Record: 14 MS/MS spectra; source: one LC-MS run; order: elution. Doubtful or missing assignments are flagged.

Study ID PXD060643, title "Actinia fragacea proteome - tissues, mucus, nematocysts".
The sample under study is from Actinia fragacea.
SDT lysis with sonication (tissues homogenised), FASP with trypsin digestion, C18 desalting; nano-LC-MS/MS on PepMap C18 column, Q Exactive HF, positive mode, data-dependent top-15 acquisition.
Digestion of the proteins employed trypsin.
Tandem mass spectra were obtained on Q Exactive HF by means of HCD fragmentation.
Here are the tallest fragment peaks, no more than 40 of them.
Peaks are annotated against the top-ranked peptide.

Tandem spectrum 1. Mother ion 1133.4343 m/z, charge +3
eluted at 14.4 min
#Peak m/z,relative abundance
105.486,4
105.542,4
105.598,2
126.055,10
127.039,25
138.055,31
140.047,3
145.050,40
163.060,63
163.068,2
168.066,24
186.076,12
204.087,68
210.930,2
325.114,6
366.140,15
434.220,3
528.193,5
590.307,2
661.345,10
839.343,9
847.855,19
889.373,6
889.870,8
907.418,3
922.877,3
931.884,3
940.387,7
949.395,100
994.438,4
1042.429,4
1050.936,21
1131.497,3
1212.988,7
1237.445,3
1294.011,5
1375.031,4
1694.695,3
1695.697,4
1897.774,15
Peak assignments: y3 434.220, y5 590.307, y6 661.345, y8 907.418, y9 994.438, y10 1131.497, HexNAc fragment oxonium 138.055, HexNAc-2H2O oxonium 168.066, HexNAc-H2O oxonium 186.076, HexNAc oxonium 204.087, HexHexNAc oxonium 366.140, Hex2HexNAc oxonium 528.193, Y0^2+ 847.855, Y1^2+ 949.395, Y2^2+ 1050.936, Y4^2+ 1212.988, Y5^2+ 1294.011, Y0 1694.695, Y1 1897.774, Y0 iso1 1695.697
Peptide candidates:
#1 TTSC[Carbamidomethyl]N[Glycan:HexNAc2Hex8]HSMDAGVVC[Carbamidomethyl]R as its M+1 isotope (probable, 90%)
Calculated monoisotopic mass: 3396.2784 Da
Cleavages seen: 6 of 14
Precursor neutral mass: 3397.281 Da (M+1 peak)
Order not fixed by the main ion series: T1-N5, M8-D9, G11-V12, V13-R15

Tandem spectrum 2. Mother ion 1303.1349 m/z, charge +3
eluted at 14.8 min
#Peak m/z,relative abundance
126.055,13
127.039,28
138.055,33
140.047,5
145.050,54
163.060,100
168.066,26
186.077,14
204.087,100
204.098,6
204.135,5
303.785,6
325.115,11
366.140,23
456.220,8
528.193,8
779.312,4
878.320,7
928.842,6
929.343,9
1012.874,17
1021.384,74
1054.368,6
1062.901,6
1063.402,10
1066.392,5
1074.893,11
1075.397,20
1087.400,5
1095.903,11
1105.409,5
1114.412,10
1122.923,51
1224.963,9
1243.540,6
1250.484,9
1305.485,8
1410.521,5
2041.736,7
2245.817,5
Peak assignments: y2 204.135, y4 456.220, y6 779.312, y8 1054.368, y10 1250.484, y11 1410.521, y14^2+ 878.320, y15^2+ 928.842, HexNAc fragment oxonium 138.055, HexNAc-2H2O oxonium 168.066, HexNAc-H2O oxonium 186.077, HexNAc oxonium 204.087, HexHexNAc oxonium 366.140, Hex2HexNAc oxonium 528.193, Y0^2+ 1021.384, Y1^2+ 1122.923, Y3^2+ 1305.485, y15^2+ iso1 929.343
Peptide candidates:
#1 N[Glycan:HexNAc2Hex9]ATGQC[Carbamidomethyl]C[Carbamidomethyl]PVC[Carbamidomethyl]DC[Carbamidomethyl]YHDGK as its M+1 isotope (probable, 90%)
Calculated monoisotopic mass: 3905.3888 Da
Cleavages seen: 8 of 16
Precursor neutral mass: 3906.383 Da (M+1 peak)
Order not fixed by the main ion series: N1-A2, G4-C6, P8-V9, C10-D11, C12-Y13, H14-D15, G16-K17

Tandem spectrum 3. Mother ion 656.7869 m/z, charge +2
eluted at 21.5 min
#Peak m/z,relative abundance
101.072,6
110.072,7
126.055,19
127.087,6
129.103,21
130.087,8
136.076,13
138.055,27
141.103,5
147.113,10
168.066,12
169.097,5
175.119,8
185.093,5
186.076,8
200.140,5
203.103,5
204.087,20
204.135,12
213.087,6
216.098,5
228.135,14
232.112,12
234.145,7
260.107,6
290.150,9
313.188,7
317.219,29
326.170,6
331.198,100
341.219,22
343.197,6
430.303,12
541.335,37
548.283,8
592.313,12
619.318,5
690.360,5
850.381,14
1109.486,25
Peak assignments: y1 147.113, y2 204.135, y5 548.283, y6 619.318, y7 690.360, y8 850.381, b2 260.107, y1-H2O 129.103, y1-NH3 130.087, a2 232.112, HexNAc fragment oxonium 138.055, HexNAc-2H2O oxonium 168.066, HexNAc-H2O oxonium 186.076, HexNAc oxonium 204.087, Y0 1109.486
Peptide candidates:
#1 C[Carbamidomethyl]VC[Carbamidomethyl]AAGWT[Glycan:O-HexNAc1]GK (probable, 90%)
Calculated monoisotopic mass: 1311.5588 Da
Mass error: +0.4 ppm
Cleavages seen: 6 of 9
Precursor neutral mass: 1311.559 Da
Order not fixed by the main ion series: C1-V2, G6-T8

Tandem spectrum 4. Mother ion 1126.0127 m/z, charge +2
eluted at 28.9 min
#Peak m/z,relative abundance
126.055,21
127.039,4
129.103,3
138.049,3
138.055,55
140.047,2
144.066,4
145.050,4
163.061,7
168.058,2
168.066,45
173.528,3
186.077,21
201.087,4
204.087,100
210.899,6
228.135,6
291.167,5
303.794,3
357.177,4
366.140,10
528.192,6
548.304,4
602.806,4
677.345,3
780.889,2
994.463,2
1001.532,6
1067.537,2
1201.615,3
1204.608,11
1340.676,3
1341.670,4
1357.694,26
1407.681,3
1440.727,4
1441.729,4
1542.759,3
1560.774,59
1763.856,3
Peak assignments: y3 291.167, y6 548.304, y7 677.345, y10 1001.532, y12 1201.615, b3 228.135, b4 357.177, b11 1067.537, a2 129.103, HexNAc fragment oxonium 138.055, HexNAc fragment oxonium 144.066, HexNAc-2H2O oxonium 168.066, HexNAc-H2O oxonium 186.077, HexNAc oxonium 204.087, HexHexNAc oxonium 366.140, Hex2HexNAc oxonium 528.192, Y1^2+ 780.889, Y0 1357.694, Y1 1560.774, Y2 1763.856, int AE 201.087
Peptide candidates:
#1 GVAEPLN[Glycan:HexNAc2Hex3]ESGISGK as its M+1 isotope (probable, 90%)
Calculated monoisotopic mass: 2249.0057 Da
Cleavages seen: 6 of 13
Precursor neutral mass: 2250.011 Da (M+1 peak)
Order not fixed by the main ion series: G1-V2, P5-N7, S9-I11, S12-K14

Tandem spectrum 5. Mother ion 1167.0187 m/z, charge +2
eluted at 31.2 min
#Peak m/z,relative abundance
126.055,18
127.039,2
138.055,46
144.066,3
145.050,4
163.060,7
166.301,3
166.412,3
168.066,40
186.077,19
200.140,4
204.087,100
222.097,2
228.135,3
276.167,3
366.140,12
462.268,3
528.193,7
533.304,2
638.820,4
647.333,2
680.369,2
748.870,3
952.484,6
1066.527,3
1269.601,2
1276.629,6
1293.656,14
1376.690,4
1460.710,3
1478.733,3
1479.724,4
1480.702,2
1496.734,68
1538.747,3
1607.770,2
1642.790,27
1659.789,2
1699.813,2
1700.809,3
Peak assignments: no ion series assigned
Peptide candidates: unassigned
Precursor neutral mass: 2332.023 Da

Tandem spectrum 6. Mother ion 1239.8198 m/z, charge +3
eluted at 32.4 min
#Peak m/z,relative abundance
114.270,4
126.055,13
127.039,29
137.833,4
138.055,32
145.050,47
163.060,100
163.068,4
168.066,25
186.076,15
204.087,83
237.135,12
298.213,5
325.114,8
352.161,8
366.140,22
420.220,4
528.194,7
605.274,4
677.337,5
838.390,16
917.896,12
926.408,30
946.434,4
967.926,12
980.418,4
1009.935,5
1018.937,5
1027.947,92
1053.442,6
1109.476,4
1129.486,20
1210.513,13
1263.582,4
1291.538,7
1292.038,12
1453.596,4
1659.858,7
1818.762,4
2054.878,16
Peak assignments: y4 420.220, y6 677.337, y9 1053.442, b2 237.135, b3 352.161, HexNAc fragment oxonium 138.055, HexNAc-2H2O oxonium 168.066, HexNAc-H2O oxonium 186.076, HexNAc oxonium 204.087, HexHexNAc oxonium 366.140, Hex2HexNAc oxonium 528.194, Y0^2+ 926.408, Y1^2+ 1027.947, Y2^2+ 1129.486, Y3^2+ 1210.513, Y4^2+ 1291.538, Y1 2054.878, Y4^2+ iso1 1292.038
Peptide candidates:
#1 VHDLGN[Glycan:HexNAc2Hex9]YSC[Carbamidomethyl]EAWSSAR as its M+1 isotope (probable, 90%)
Calculated monoisotopic mass: 3715.4348 Da
Cleavages seen: 5 of 15
Precursor neutral mass: 3716.438 Da (M+1 peak)
Order not fixed by the main ion series: V1-H2, L4-Y7, S8-E10, A11-W12, S13-R16

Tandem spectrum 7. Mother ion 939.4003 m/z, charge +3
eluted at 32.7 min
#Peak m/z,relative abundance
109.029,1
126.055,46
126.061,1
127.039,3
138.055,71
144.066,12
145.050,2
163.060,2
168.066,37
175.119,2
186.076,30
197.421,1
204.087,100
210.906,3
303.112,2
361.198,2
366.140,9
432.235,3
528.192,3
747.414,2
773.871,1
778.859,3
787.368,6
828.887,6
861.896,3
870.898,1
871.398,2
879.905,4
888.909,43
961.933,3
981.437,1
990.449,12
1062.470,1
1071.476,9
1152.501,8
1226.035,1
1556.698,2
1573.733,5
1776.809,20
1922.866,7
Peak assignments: y1 175.119, y2 361.198, y3 432.235, y6 747.414, b3 303.112, HexNAc fragment oxonium 138.055, HexNAc fragment oxonium 144.066, HexNAc-2H2O oxonium 168.066, HexNAc-H2O oxonium 186.076, HexNAc oxonium 204.087, HexHexNAc oxonium 366.140, Hex2HexNAc oxonium 528.192, Y0^2+ 787.368, Y1^2+ 888.909, Y1+Fuc^2+ 961.933, Y2^2+ 990.449, Y3^2+ 1071.476, Y4^2+ 1152.501, Y0 1573.733, Y1 1776.809, Y1+Fuc 1922.866
Peptide candidates:
#1 AC[Carbamidomethyl]AWSHN[Glycan:HexNAc3Hex3Fuc1]TTLAWR as its M+1 isotope (probable, 90%)
Calculated monoisotopic mass: 2814.1801 Da
Cleavages seen: 5 of 12
Precursor neutral mass: 2815.179 Da (M+1 peak)
Order not fixed by the main ion series: A1-A3, W4-N7, T8-L10

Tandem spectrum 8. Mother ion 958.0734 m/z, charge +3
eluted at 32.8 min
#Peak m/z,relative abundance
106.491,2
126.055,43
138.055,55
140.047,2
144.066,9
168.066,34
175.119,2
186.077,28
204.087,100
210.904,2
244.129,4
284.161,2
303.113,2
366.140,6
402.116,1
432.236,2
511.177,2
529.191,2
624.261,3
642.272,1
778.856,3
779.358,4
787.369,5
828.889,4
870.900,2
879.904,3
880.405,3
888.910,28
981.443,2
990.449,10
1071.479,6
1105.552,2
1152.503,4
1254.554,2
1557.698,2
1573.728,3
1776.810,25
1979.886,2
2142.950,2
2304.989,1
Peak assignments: y1 175.119, y3 432.236, b3 303.113, HexNAc fragment oxonium 138.055, HexNAc fragment oxonium 144.066, HexNAc-2H2O oxonium 168.066, HexNAc-H2O oxonium 186.077, HexNAc oxonium 204.087, HexHexNAc oxonium 366.140, Y0^2+ 787.369, Y1^2+ 888.910, Y2^2+ 990.449, Y3^2+ 1071.479, Y4^2+ 1152.503, Y0 1573.728, Y1 1776.810, Y2 1979.886
Peptide candidates:
#1 AC[Carbamidomethyl]AWSHN[Glycan:HexNAc4Hex3]TTLAWR (probable, 90%)
Calculated monoisotopic mass: 2871.2015 Da
Mass error: -1.1 ppm
Cleavages seen: 3 of 12
Precursor neutral mass: 2871.198 Da
Order not fixed by the main ion series: A1-A3, W4-L10, A11-W12

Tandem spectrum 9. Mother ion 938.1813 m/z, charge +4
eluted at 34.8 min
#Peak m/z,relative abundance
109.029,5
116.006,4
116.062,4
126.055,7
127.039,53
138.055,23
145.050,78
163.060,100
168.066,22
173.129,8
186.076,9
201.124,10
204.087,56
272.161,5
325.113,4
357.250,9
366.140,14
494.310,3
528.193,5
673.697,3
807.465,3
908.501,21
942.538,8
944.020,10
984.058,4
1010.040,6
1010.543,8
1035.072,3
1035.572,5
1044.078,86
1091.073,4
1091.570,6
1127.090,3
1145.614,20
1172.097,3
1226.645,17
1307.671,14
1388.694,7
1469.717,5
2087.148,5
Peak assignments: y3 357.250, y4 494.310, b2 201.124, b3 272.161, a2 173.129, HexNAc fragment oxonium 138.055, HexNAc-2H2O oxonium 168.066, HexNAc-H2O oxonium 186.076, HexNAc oxonium 204.087, HexHexNAc oxonium 366.140, Hex2HexNAc oxonium 528.193, Y0^2+ 942.538, Y1^2+ 1044.078, Y2^2+ 1145.614, Y3^2+ 1226.645, Y4^2+ 1307.671, Y5^2+ 1388.694, Y1 2087.148
Peptide candidates:
#1 SIAPGTN[Glycan:HexNAc2Hex9]VSHSIILHPLK as its M+1 isotope (probable, 90%)
Calculated monoisotopic mass: 3747.6970 Da
Cleavages seen: 4 of 17
Precursor neutral mass: 3748.696 Da (M+1 peak)
Order not fixed by the main ion series: S1-I2, P4-L14, P16-K18

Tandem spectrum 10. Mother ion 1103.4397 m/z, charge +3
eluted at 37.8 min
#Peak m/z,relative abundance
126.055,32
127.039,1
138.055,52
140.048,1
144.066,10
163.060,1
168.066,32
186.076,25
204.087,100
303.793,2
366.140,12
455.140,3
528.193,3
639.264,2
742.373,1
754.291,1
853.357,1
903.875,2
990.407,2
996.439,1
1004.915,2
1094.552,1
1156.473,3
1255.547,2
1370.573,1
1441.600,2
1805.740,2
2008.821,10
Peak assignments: b3 455.140, b5 639.264, b6 754.291, b7 853.357, HexNAc fragment oxonium 138.055, HexNAc fragment oxonium 144.066, HexNAc-2H2O oxonium 168.066, HexNAc-H2O oxonium 186.076, HexNAc oxonium 204.087, HexHexNAc oxonium 366.140, Hex2HexNAc oxonium 528.193, Y1^2+ 1004.915, Y0 1805.740, Y1 2008.821
Peptide candidates:
#1 YMC[Carbamidomethyl]IADVC[Carbamidomethyl]AC[Carbamidomethyl]N[Glycan:HexNAc5Hex3]TTAR as its M+1 isotope (probable, 90%)
Calculated monoisotopic mass: 3306.2918 Da
Cleavages seen: 4 of 14
Precursor neutral mass: 3307.297 Da (M+1 peak)
Order not fixed by the main ion series: Y1-C3, I4-A5, C8-R15

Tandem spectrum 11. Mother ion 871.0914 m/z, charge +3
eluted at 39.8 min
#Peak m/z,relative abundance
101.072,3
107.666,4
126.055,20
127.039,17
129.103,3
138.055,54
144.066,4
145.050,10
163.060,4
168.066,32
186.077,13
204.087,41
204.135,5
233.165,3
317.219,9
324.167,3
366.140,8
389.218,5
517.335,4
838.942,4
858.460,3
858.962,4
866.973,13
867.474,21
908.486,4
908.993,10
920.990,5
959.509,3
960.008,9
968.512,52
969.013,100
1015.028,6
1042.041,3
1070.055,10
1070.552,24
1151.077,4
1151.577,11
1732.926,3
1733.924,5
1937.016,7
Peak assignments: y2 204.135, y3 317.219, y5 517.335, b3 389.218, y1-H2O 129.103, a2 233.165, HexNAc fragment oxonium 138.055, HexNAc fragment oxonium 144.066, HexNAc-2H2O oxonium 168.066, HexNAc-H2O oxonium 186.077, HexNAc oxonium 204.087, HexHexNAc oxonium 366.140, Y0^2+ 866.973, Y1^2+ 968.512, Y2^2+ 1070.055, Y3^2+ 1151.077, Y0 1732.926, imm Q 101.072, Y0^2+ iso1 867.474, Y1^2+ iso1 969.013, Y2^2+ iso1 1070.552, Y3^2+ iso1 1151.577, Y0 iso1 1733.924
Peptide candidates:
#1 LFQVDHSKN[Glycan:HexNAc2Hex2Fuc1]FSILGK as its M+2 isotope (probable, 90%)
Calculated monoisotopic mass: 2608.2531 Da
Cleavages seen: 4 of 14
Precursor neutral mass: 2610.252 Da (M+2 peak)
Order not fixed by the main ion series: L1-Q3, V4-F10, S11-I12, G14-K15

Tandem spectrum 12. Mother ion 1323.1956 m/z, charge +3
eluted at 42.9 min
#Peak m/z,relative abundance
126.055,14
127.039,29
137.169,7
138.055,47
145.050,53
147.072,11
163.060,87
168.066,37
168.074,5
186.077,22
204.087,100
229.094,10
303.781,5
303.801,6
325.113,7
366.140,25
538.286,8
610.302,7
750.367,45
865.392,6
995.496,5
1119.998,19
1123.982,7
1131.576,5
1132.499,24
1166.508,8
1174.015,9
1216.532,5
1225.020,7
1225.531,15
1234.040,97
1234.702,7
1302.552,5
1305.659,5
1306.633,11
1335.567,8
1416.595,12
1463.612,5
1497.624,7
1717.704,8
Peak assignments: y4 538.286, y6 750.367, y7 865.392, y12 1463.612, b2 229.094, HexNAc fragment oxonium 138.055, HexNAc-2H2O oxonium 168.066, HexNAc-H2O oxonium 186.077, HexNAc oxonium 204.087, HexHexNAc oxonium 366.140, Y0^2+ 1132.499, Y1^2+ 1234.040, Y2^2+ 1335.567, Y3^2+ 1416.595
Peptide candidates:
#1 NNPN[Glycan:HexNAc2Hex8]FTIC[Carbamidomethyl]HDSVDPDEYVK as its M+1 isotope (probable, 90%)
Calculated monoisotopic mass: 3965.5665 Da
Cleavages seen: 5 of 18
Precursor neutral mass: 3966.565 Da (M+1 peak)
Order not fixed by the main ion series: P3-I7, C8-V12, P14-D15, E16-K19

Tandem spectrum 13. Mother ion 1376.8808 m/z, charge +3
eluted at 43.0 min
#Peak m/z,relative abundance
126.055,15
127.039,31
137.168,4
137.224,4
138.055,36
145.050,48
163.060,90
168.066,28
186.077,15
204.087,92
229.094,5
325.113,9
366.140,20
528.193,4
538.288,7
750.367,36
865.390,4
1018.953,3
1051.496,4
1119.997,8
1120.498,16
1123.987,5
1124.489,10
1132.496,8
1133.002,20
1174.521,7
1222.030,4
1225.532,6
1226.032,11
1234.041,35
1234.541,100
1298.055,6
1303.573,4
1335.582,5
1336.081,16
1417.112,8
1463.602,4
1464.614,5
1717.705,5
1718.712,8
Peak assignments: y4 538.288, y6 750.367, y7 865.390, y9 1051.496, y11 1303.573, y12 1463.602, b2 229.094, HexNAc fragment oxonium 138.055, HexNAc-2H2O oxonium 168.066, HexNAc-H2O oxonium 186.077, HexNAc oxonium 204.087, HexHexNAc oxonium 366.140, Hex2HexNAc oxonium 528.193, Y0^2+ 1132.496, Y1^2+ 1234.041, Y2^2+ 1335.582, Y0^2+ iso1 1133.002, Y1^2+ iso1 1234.541, y12 iso1 1464.614
Peptide candidates:
#1 NNPN[Glycan:HexNAc2Hex9]FTIC[Carbamidomethyl]HDSVDPDEYVK (probable, 90%)
Calculated monoisotopic mass: 4127.6193 Da
Mass error: +0.3 ppm
Cleavages seen: 7 of 18
Precursor neutral mass: 4127.621 Da
Order not fixed by the main ion series: P3-I7, H9-D10, S11-V12, P14-D15, E16-K19

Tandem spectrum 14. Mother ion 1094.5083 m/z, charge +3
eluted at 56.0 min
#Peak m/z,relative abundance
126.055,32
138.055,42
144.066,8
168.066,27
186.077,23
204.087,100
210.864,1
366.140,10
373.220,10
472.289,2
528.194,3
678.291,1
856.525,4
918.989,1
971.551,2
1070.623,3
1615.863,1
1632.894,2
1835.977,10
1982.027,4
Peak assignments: y3 373.220, y4 472.289, y8 856.525, y9 971.551, y10 1070.623, HexNAc fragment oxonium 138.055, HexNAc fragment oxonium 144.066, HexNAc-2H2O oxonium 168.066, HexNAc-H2O oxonium 186.077, HexNAc oxonium 204.087, HexHexNAc oxonium 366.140, Hex2HexNAc oxonium 528.194, Y0 1632.894, Y1 1835.977, Y1+Fuc 1982.027
Peptide candidates:
#1 YN[Glycan:HexNAc5Hex3Fuc1]ATLVDGTLLVPTR as its M+1 isotope (probable, 90%)
Calculated monoisotopic mass: 3279.5015 Da
Cleavages seen: 5 of 14
Precursor neutral mass: 3280.503 Da (M+1 peak)
Order not fixed by the main ion series: Y1-L5, G8-L11, P13-R15